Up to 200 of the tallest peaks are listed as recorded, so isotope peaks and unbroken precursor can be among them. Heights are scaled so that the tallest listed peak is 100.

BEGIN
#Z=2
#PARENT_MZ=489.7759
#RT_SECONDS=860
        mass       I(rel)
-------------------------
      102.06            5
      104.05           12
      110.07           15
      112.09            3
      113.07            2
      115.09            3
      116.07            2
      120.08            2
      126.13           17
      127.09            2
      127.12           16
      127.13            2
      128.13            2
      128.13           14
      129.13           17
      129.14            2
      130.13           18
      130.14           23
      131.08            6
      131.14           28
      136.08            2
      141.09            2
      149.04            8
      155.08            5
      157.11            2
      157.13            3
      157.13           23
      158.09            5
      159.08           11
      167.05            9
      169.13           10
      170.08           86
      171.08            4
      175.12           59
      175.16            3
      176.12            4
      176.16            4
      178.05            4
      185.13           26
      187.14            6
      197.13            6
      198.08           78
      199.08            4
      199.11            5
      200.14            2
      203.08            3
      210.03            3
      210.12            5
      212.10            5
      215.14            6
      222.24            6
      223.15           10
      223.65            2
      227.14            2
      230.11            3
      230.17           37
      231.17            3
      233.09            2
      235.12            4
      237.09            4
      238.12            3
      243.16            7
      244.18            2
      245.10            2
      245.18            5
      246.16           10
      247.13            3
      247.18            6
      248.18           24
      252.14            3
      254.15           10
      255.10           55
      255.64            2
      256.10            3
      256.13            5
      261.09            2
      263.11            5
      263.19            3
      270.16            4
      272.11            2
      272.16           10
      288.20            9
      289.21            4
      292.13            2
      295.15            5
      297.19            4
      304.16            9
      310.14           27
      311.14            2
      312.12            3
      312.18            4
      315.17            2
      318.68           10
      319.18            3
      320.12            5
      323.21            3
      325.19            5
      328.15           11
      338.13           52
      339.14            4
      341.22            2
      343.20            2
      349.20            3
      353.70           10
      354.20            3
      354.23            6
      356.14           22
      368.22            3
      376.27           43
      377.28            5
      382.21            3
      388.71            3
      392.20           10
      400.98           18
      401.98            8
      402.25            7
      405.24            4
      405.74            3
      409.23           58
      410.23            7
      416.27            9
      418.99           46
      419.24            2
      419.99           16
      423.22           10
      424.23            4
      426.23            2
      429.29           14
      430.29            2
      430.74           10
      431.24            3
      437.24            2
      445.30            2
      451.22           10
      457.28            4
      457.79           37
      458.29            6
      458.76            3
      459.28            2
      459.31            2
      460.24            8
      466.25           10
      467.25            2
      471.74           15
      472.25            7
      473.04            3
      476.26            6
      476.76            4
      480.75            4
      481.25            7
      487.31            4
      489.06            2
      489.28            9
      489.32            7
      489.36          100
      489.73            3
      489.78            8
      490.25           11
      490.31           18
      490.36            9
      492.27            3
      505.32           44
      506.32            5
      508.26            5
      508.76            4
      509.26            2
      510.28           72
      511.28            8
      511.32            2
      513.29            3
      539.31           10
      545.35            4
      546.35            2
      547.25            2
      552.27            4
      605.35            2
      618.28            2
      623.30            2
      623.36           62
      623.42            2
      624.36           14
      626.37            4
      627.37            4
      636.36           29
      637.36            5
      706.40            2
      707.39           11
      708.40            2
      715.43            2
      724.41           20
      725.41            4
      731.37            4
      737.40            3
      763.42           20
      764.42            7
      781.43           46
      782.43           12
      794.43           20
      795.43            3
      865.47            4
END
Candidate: LASAMEK[TMT6plex]
Reliability: very likely
Mods: a TMT 6/10/11-plex tag on K7
Chemical formula: C39[13C]4H76N9[15N]O13S
Theoretical neutral mass: 977.5419 Da
Precursor mass error: -4.7 ppm
Explained intensity: 22%
Bonds covered: 6 of 6
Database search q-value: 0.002
Source protein: Pyridoxal phosphate-dependent aminotransferase family protein (DQK91_13205, A0A6P1ZG08)
Protein positions: 165-171
Residues whose order the peaks leave open: none
Peak labels:
376.27: y_1
505.32: y_2
636.36: y_3
707.39: y_4
794.43: y_5
865.47: y_6
185.13: b_2
272.16: b_3
343.20: b_4
487.31: y_2-H2O
388.71: y_5-H2O²⁺
254.15: b_3-H2O
325.19: b_4-H2O
157.13: a_2
102.06: immonium E
104.05: immonium M
230.17: whole tag
126.13: tag reporter
127.12: tag reporter
127.13: tag reporter
128.13: tag reporter
128.13: tag reporter
129.13: tag reporter
129.14: tag reporter
130.13: tag reporter
130.14: tag reporter
131.14: tag reporter
231.17: whole tag+i
377.28: y_1+i
506.32: y_2+i
637.36: y_3+i
708.40: y_4+i
795.43: y_5+i

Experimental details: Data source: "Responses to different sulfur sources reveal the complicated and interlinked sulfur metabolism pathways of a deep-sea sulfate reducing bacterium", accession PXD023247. Species: Oceanidesulfovibrio marinus. The sample: run type: fraction series; strain: CS1; material: cells. The sample was digested using trypsin. Note that the data were acquired on Q Exactive Plus with HCD fragmentation.